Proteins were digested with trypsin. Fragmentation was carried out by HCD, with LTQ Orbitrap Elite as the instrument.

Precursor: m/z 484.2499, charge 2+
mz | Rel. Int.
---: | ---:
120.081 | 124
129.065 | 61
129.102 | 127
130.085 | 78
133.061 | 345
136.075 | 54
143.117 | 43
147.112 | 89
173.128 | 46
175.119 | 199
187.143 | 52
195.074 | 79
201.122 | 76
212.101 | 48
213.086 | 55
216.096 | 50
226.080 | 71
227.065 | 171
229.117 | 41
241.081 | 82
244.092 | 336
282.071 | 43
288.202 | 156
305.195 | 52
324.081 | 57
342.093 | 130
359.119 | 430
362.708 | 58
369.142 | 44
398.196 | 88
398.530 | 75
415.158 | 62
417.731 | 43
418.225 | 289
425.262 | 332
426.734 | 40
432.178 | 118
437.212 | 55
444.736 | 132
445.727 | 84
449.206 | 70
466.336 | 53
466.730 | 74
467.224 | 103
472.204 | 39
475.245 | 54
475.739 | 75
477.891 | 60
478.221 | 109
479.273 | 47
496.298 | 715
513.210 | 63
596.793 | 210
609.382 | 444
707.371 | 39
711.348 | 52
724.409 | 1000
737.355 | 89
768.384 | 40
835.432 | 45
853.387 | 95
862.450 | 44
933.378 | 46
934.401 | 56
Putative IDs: {"DQDLAHLR": 0.99}
Modified residues: none
Theoretical neutral mass: 966.4883 Da
Matched intensity: 60%
Bonds covered: 7 of 7
Stretches of unproven order: none
Peak annotations:
* 175.119 = y1
* 288.202 = y2
* 425.262 = y3
* 496.298 = y4
* 609.382 = y5
* 305.195 = y5++
* 724.409 = y6
* 362.708 = y6++
* 426.734 = y7++
* 244.092 = b2
* 359.119 = b3
* 472.204 = b4
* 479.273 = y4-NH3
* 417.731 = y7-H2O++
* 418.225 = y7-NH3++
* 226.080 = b2-H2O
* 227.065 = b2-NH3
* 342.093 = b3-NH3
* 216.096 = a2
* 475.245 = p-H2O++
* 475.739 = p-NH3++
* 201.122 = internal DL-CO
* 229.117 = internal DL
* 437.212 = internal DLAH